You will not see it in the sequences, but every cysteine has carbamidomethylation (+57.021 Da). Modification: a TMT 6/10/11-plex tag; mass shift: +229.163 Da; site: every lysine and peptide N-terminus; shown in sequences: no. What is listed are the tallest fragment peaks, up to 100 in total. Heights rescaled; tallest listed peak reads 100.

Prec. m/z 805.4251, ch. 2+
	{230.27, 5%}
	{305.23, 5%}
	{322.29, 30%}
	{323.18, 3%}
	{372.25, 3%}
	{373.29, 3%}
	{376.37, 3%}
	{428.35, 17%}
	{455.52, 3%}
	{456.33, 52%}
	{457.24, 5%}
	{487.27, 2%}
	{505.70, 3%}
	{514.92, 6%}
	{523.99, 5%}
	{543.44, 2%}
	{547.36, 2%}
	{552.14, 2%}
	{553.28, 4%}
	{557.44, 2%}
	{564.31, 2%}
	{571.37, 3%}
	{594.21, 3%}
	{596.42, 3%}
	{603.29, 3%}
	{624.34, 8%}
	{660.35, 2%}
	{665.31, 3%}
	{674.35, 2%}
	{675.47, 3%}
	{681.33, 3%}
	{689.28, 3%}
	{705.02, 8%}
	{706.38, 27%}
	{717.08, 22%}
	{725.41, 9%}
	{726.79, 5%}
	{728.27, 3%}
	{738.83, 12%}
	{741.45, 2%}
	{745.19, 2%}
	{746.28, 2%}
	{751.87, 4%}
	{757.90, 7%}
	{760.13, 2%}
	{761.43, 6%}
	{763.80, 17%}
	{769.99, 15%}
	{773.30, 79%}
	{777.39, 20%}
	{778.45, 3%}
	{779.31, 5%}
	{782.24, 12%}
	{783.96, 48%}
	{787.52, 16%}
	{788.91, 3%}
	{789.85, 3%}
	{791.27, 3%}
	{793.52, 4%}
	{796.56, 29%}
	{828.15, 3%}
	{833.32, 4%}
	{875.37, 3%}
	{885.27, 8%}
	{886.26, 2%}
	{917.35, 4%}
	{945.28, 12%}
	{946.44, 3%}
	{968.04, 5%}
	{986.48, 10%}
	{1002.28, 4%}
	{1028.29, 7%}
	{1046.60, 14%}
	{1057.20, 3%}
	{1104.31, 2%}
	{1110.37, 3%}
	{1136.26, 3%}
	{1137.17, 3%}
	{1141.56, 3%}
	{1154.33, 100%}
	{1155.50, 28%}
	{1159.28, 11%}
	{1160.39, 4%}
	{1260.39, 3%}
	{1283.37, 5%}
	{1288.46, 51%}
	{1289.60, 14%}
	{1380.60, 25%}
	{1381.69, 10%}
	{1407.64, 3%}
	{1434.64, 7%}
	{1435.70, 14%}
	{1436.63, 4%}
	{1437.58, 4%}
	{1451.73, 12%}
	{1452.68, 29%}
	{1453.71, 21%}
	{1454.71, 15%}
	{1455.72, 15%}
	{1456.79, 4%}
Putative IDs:
1) PEPATGYTLEFR [99%]
Elemental formula: C71[13C]4H113N16[15N]O22 | Precursor mass error: +0.4 ppm | Bonds covered: 9 of 11 | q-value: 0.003 | Protein match: Fascin (FSCN1, Q16658) | Taxon: Homo sapiens | Stretches of unproven order: P1-E2, L9-E10
Peak identities: 1154.33 y10; 456.33 b2; 1288.46 b10; 322.29 y2; 796.56 precursor-H2O^2+; 1155.50 y10 M+1; 428.35 a2; 1046.60 b8; 1435.70 b11; 1289.60 b10 M+1; 782.24 b6; 945.28 b7; 986.48 y8; 725.41 b5; 624.34 b4; 885.27 y7; 305.23 y2-NH3; 457.24 b2 M+1; 1436.63 b11 M+1; 553.28 b3; 1141.56 b9-H2O; 596.42 a4; 946.44 b7 M+1; 665.31 y5; 564.31 y4; 886.26 y7 M+1; 547.36 y4-NH3

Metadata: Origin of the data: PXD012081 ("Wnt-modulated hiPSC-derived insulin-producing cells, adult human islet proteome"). The biological source of the sample is Homo sapiens. Sample conditions: run type: fraction series; material: hiPSC-derived pancreatic endocrine cells and adult pancreatic islets (mixed in TMT pool); extract: basic pH reversed-phase peptide fraction. The proteins underwent trypsin digestion. Instrument and fragmentation method: Orbitrap Fusion, CID. Fragment m/z values are accurate only to about 0.5.